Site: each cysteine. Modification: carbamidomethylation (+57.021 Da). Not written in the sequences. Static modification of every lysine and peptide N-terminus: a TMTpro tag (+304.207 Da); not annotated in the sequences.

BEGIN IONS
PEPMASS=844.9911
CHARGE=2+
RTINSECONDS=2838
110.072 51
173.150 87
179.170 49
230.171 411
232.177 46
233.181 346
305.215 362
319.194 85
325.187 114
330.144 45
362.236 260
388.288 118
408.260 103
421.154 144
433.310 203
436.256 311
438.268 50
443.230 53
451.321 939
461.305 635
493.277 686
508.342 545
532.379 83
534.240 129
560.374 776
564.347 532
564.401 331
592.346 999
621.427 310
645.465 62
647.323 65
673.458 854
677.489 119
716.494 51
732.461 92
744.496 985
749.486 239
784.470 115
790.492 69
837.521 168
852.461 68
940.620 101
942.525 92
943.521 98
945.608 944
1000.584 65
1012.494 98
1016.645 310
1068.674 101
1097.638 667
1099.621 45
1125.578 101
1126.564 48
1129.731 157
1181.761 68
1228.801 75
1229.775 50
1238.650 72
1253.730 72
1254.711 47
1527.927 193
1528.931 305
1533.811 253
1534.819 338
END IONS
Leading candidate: MGVPYCIIK
Confidence in the match: near certain
Formula: C65[13C]14H131N13[15N]4O18S2
Calculated mass: 1687.9651 Da
Organism: Homo sapiens
Precursor neutral mass: 1687.968 Da
Peak assignments:
- 451.321: y1 +K
- 564.401: y2 +I
- 677.489: y3 +I
- 837.521: y4 +C
- 1000.584: y5 +Y
- 1097.638: y6 +P
- 1253.730: y8 +GV
- 436.256: b1 +M
- 493.277: b2 +G
- 592.346: b3 +V
- 852.461: b5 +PY
- 1012.494: b6 +C
- 1125.578: b7 +I
- 433.310: y1-H2O
- 408.260: a1
- 564.347: a3
- 421.154: internal PYC
- 534.240: internal PYCI
- 647.323: internal PYCII
- 305.215: tag ion

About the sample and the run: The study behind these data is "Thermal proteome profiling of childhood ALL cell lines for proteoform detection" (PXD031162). Species: Homo sapiens. Cells heated 3 min at 8 temperatures (41–63 °C), freeze-thaw lysis, soluble fraction digested with Lys-C/trypsin, TMTpro 16-plex labeled (two cell lines per set), HiRIEF fractionation (pI 3-10), nanoLC C18 on Q Exactive HF, DDA top5 HCD. Conditions of this sample: material: cells; health: childhood B cell precursor acute lymphoblastic leukemia; extract: soluble protein after heat treatment; fraction: 57. The enzyme used for digestion was trypsin. Mass spectrometer Q Exactive HF, fragmentation HCD.